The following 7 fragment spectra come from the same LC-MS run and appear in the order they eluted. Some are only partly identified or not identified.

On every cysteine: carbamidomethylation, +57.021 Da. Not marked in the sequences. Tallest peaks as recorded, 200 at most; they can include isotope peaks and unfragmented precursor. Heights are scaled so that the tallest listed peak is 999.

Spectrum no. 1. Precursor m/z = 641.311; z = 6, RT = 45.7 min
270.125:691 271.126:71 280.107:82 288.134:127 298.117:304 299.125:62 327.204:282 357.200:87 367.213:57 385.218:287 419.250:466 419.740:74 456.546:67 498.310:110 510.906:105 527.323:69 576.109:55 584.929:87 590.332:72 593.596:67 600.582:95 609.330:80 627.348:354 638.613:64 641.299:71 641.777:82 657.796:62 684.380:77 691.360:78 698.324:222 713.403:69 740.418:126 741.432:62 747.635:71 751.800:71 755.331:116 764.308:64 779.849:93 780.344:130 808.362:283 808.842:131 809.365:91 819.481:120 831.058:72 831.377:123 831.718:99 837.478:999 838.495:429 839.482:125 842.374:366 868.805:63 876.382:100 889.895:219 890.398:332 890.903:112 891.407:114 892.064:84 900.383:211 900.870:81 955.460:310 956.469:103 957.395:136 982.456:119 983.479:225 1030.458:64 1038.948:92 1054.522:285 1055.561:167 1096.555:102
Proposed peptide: EWGYASHNGPEHWHELYPIAKGDNQSPIELHTK isolated at M+2 [low, 50%]; alternatively EWGYASHN[+0.9840]GPEHWHELYPIAKGDNQSPIELHTK isolated at M+1 [very low, 5%]; alternatively something else [low, 45%]
The 1 Da shift has two readings: isotope or deamidation.
Peak annotations (top candidate):
385.218  y3
498.310  y4
627.348  y5
740.418  y6
837.478  y7
419.250  y7^2+
367.213  y3-H2O
609.330  y5-H2O
819.481  y7-H2O
298.117  b2-H2O
900.383  b15-H2O^2+
900.870  b15-NH3^2+
957.395  b16-NH3^2+
1038.948  b17-NH3^2+
288.134  a2
590.332  int. PIELH

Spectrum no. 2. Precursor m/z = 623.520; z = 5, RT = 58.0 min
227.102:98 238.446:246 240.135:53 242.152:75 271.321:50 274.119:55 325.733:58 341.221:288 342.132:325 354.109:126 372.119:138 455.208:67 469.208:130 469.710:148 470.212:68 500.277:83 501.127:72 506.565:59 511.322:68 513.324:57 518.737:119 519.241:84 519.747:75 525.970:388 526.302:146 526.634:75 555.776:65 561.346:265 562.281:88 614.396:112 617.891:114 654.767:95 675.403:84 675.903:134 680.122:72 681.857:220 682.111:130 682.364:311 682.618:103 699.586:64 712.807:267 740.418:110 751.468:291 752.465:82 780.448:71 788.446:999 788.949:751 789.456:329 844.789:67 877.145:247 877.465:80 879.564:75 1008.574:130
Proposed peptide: WSDPPTCLHACVIPEDILEKHNIVLR isolated at M+1 [high, 90%]
Bond coverage: 9 of 25
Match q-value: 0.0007
Peak annotations:
614.396  y5
751.468  y6
879.564  y7
561.346  y9^2+
617.891  y10^2+
675.403  y11^2+
788.446  y13^2+
525.970  y13^3+
274.119  b2
712.807  b12^2+
342.132  int. PED
526.302  y13^3+ iso1
526.634  y13^3+ iso2
675.903  y11^2+ iso1
752.465  y6 iso1
788.949  y13^2+ iso1
789.456  y13^2+ iso2

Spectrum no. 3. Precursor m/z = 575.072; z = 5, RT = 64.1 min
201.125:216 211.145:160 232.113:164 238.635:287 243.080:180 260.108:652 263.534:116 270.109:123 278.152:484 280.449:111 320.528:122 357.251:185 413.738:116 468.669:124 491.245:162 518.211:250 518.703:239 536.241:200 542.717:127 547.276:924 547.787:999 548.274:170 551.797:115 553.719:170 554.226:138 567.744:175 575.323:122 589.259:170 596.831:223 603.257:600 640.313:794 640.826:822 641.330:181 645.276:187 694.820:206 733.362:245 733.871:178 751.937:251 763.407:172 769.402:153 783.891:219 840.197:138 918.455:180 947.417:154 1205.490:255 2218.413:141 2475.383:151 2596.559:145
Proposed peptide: VCCDYSLHVAVTWWSDKVKEEMK isolated at M+1 [very high, 99%]
Bond coverage: 11 of 22
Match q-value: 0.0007
Peak annotations:
278.152  y2
536.241  y4
763.407  y6
547.276  y9^2+
640.313  y10^2+
733.362  y11^2+
783.891  y12^2+
918.455  y15^2+
260.108  b2
518.211  b8^2+
567.744  b9^2+
1205.490  b10
603.257  b10^2+
232.113  a2
201.125  int. SL

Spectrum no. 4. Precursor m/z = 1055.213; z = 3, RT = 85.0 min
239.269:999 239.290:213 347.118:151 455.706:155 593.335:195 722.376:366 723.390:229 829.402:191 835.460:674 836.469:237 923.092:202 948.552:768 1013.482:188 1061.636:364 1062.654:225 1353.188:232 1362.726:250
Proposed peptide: GQICWYQKPGIGLDAIN[+0.9840]DALLLEAAIYR isolated at M+1 [low, 55%]; alternatively something else [low, 45%]
Peak annotations:
593.335  y5
722.376  y6
835.460  y7
948.552  y8
1061.636  y9
1362.726  y12
347.118  int. CW
836.469  y7 iso1

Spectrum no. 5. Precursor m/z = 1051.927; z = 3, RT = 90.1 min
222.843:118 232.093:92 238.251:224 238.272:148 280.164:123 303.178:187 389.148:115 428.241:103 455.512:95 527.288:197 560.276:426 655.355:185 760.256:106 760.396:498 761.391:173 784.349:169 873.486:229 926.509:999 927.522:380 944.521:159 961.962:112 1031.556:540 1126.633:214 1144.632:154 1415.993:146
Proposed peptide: LRSGAVSTGNILLSPLSVATALSALSLGAEQR isolated at M+1 [low, 60%]; alternatively something else [low, 40%]
Peak annotations:
303.178  y2
560.276  y5
760.396  y7
873.486  y8
944.521  y9
1031.556  y10
1144.632  y11
655.355  y6-H2O
428.241  y8-H2O^2+
926.509  y9-H2O
1126.633  y11-H2O

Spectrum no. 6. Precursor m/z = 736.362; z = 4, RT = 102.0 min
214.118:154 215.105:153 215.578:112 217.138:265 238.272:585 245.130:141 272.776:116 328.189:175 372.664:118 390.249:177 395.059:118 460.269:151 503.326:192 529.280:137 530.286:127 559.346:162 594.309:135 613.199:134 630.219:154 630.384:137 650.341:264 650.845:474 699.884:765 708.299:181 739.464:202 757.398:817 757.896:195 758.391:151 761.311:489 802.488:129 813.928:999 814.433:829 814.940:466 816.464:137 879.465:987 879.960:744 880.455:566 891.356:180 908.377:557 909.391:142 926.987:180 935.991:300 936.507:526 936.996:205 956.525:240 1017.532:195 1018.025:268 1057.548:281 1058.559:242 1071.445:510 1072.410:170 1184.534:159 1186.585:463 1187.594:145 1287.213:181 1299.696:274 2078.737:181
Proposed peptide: QEDMGSLFYLMLDVLETGCHVLSRK isolated at M+1 [very high, 99%]
Bond coverage: 14 of 24
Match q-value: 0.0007
Peak annotations:
390.249  y3
503.326  y4
739.464  y6
956.525  y8
1057.548  y9
529.280  y9^2+
1186.585  y10
1299.696  y11
650.341  y11^2+
699.884  y12^2+
757.398  y13^2+
813.928  y14^2+
879.465  y15^2+
935.991  y16^2+
1017.532  y17^2+
761.311  b7
908.377  b8
1071.445  b9
1184.534  b10
926.987  y16-H2O^2+
630.219  b6-H2O
891.356  b8-NH3
215.105  int. DV
217.138  int. LM-CO
245.130  int. LM
328.189  int. LDV
650.845  y11^2+ iso1
757.896  y13^2+ iso1
758.391  y13^2+ iso2
814.433  y14^2+ iso1
814.940  y14^2+ iso2
879.960  y15^2+ iso1
880.455  y15^2+ iso2
1018.025  y17^2+ iso1
1058.559  y9 iso1
1187.594  y10 iso1

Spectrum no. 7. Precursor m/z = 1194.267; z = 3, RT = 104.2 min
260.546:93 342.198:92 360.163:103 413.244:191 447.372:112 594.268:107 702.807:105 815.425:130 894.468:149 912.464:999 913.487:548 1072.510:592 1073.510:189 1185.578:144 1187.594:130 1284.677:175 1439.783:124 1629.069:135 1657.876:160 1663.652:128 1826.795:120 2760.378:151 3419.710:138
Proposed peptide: ALIDMYTEGILDLTEMIMQLVICPPDQKEAK isolated at M+2 [low, 55%]; alternatively something else [low, 45%]
Peak annotations:
815.425  y7
912.464  y8
1072.510  y9
1185.578  y10
1284.677  y11
413.244  b4
894.468  y8-H2O
1187.594  prec-H2O^3+
1073.510  y9 iso1

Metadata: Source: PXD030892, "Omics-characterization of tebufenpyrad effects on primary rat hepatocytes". Sample source (organism): Rattus norvegicus. The study examines how the pesticide and mitochondrial complex I inhibitor tebufenpyrad affects liver cells using proteomics. Primary rat hepatocytes were exposed for 24 hours to tebufenpyrad or a DMSO solvent control in triplicate, and both cell lysates and culture media (secretome) were analysed. Experimental condition: treatment: vehicle (DMSO); dose: 0 µM (1% DMSO); time: 24 h. The protease here was trypsin. For these measurements the instrument was Q Exactive.